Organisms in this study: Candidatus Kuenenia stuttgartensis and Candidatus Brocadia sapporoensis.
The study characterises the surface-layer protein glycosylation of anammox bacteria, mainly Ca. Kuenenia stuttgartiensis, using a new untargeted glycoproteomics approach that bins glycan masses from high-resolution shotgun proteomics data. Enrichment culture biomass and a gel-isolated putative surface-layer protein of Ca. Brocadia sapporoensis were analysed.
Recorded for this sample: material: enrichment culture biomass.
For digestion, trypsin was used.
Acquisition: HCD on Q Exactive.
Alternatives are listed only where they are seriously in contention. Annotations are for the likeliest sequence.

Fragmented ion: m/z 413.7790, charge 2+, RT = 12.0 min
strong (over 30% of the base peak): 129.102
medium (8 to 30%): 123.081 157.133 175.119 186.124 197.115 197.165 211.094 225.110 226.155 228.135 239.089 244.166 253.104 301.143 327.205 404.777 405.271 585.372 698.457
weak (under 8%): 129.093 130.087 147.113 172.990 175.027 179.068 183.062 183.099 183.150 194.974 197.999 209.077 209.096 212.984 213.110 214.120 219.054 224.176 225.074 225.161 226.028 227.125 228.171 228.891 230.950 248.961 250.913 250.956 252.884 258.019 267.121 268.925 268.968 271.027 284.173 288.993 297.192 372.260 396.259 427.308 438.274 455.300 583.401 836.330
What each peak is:
129.102  y1-H2O
130.087  y1-NH3
147.113  y1
224.176  b2-H2O
225.161  b2-NH3
226.155  y2-H2O
244.166  y2
327.205  internal LNV
372.260  y3
404.777  prec-H2O++
405.271  prec-NH3++
438.274  b4-NH3
455.300  b4
583.401  b5
585.372  y5
698.457  y6
Proposed sequence: KLNVKPK
Reliability: 85%
Alternative assignments: nothing close
PTMs: none
Formula: C38H71N11O9
Calculated monoisotopic mass: 825.5436 Da
Share of listed intensity explained: 44%
Bond coverage: 5 of 6
Order not fixed by the main ion series: N3-V4